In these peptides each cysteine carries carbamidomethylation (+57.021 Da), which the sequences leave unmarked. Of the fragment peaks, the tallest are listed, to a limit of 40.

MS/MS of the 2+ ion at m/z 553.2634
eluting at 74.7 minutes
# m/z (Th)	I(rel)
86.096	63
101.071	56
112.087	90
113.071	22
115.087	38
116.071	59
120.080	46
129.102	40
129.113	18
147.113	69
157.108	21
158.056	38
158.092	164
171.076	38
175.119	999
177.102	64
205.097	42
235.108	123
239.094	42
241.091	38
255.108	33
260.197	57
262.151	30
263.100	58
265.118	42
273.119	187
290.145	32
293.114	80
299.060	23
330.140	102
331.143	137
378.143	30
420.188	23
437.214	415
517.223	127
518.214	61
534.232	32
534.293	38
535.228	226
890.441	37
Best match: no confident match
Precursor neutral mass: 1104.512 Da

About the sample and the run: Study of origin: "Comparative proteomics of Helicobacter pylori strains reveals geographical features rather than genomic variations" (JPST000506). Sample conditions: organism: Helicobacter pylori. For digestion, trypsin was used.